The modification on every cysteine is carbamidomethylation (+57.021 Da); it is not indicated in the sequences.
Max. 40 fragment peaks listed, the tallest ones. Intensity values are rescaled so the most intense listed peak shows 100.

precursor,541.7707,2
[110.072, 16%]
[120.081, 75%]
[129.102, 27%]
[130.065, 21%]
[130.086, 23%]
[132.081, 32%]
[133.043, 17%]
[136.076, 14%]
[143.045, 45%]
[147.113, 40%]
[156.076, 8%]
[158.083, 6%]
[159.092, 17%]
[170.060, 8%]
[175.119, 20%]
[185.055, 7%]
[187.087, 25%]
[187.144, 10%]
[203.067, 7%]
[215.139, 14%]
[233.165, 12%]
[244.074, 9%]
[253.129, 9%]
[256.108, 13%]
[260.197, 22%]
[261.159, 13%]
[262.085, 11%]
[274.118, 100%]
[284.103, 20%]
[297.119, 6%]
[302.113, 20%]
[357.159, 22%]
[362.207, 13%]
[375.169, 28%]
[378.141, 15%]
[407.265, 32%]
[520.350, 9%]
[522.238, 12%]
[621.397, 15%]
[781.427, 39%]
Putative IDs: {"DWCTIFLK": 0.99}
Monoisotopic mass: 1081.5267 Da | Precursor error: +0.2 ppm | Share of listed intensity explained: 70% | Bonds covered: 6 of 7
Peak labels:
  120.08 imm F
  129.10 y1-H2O
  130.09 y1-NH3
  133.04 imm C(cam)
  147.11 y1
  159.09 imm W
  187.14 int(TI-CO)
  215.14 int(TI)
  233.17 int(IF-CO)
  244.07 int(CT-H2O)
  260.20 y2
  261.16 int(IF)
  262.09 int(CT)
  274.12 a2
  284.10 b2-H2O
  302.11 b2
  357.16 int(CTI-H2O)
  362.21 int(TIF)
  375.17 int(CTI)
  407.27 y3
  520.35 y4
  522.24 int(CTIF)
  621.40 y5
  781.43 y6

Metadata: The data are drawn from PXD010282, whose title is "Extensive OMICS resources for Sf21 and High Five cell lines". Organisms in this study: Spodoptera frugiperda and Trichoplusia ni. Sample details: strain: Sf21; material: cells; extract: tryptic peptides, high pH reversed-phase prefractionated; method: MaxQuant Andromeda peak list, HCD FTMS. Digest: trypsin. Processing: isotope clusters collapsed and converted to charge 1; other peaks left as measured.